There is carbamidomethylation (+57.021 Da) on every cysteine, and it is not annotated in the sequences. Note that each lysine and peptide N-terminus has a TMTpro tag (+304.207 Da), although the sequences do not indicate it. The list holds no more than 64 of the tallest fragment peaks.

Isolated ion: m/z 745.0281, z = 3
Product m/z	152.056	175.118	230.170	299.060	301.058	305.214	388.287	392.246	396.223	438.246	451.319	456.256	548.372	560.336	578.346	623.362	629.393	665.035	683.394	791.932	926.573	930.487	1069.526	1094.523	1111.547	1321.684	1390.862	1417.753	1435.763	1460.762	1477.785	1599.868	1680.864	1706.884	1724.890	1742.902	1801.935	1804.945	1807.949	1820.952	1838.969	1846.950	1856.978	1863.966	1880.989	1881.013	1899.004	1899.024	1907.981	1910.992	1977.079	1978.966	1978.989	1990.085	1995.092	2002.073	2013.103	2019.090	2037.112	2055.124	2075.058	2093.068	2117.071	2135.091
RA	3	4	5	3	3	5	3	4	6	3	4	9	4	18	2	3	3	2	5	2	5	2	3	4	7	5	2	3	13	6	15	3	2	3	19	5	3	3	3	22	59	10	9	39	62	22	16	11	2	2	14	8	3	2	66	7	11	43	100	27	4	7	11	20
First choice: SVS(+79.97)PLRS(+79.97)ETEARPPSR (0.50) / SVS(+79.97)PLRSET(+79.97)EARPPSR (0.35)
Measured neutral mass: 2232.062 Da
Identified fragments (top candidate):
175.118: y(1)+
456.256: y(4)+
683.394: y(6)+
392.246: b(1)+
438.246: y(4)-H2O+
1111.547: y(10)-H3PO4+
1477.785: y(13)-H3PO4+
560.336: b(3)-H3PO4+
926.573: b(6)-H3PO4+
305.214: intact tag

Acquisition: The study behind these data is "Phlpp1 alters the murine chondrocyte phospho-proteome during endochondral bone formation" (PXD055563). Sample from Mus musculus. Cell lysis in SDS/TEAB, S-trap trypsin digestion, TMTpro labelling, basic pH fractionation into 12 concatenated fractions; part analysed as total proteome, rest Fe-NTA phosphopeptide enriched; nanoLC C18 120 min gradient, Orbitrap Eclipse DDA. Experimental condition: material: chondrocytes; extract: phosphopeptide enriched (Fe-NTA); fraction: 08. Proteins were digested with trypsin.